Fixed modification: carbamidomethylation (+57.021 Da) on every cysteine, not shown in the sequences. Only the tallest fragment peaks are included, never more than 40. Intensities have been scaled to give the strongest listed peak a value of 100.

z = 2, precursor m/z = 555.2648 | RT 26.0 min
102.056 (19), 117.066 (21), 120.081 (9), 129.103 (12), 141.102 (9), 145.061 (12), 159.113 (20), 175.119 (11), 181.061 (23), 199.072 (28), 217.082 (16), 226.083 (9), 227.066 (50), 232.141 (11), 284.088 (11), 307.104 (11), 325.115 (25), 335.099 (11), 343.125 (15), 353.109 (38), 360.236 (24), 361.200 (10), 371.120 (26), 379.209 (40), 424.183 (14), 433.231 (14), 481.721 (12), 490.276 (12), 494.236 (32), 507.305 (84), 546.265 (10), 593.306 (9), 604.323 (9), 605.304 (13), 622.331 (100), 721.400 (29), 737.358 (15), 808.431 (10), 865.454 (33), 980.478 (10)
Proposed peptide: Q[Deamidated]DGSVDFGRK (prob. 0.90) or QDGSVDFGRK with an M+1 precursor (prob. 0.05)
Either deamidation, or the instrument picked a heavier isotope.
Mods: deamidation on Q1 | Calculated monoisotopic mass: 1108.5149 Da | Explained intensity: 62% | Backbone bonds with an ion: 7 of 9 | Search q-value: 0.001 | Organism: Equus caballus | Neutral mass: 1108.515 Da | Stretches of unproven order: G8-K10
Annotated peaks, assuming the first:
102.056 19 a1
117.066 21 internal-GS-CO
120.081 9 immonium F
129.103 12 y1-H2O
141.102 9 ?
145.061 12 internal-GS
159.113 20 ?
175.119 11 ?
181.061 23 ?
199.072 28 ?
217.082 16 a2
226.083 9 ?
227.066 50 b2-H2O
232.141 11 ?
284.088 11 b3-H2O
307.104 11 ?
325.115 25 ?
335.099 11 ?
343.125 15 ?
353.109 38 ?
360.236 24 y3
361.200 10 y6^2+
371.120 26 b4-H2O
379.209 40 ?
424.183 14 ?
433.231 14 y8^2+
481.721 12 ?
490.276 12 y4-NH3
494.236 32 ?
507.305 84 y4
546.265 10 precursor-H2O^2+
593.306 9 ?
604.323 9 y5-H2O
605.304 13 y5-NH3
622.331 100 y5
721.400 29 y6
737.358 15 ?
808.431 10 y7
865.454 33 y8
980.478 10 y9

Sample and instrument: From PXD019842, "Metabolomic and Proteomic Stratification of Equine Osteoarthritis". Species sampled: Equus caballus. Recorded for this sample: material: synovial fluid; extract: ProteoMiner depleted. Proteins were subjected to digestion with trypsin. The instrument in this experiment was Q Exactive.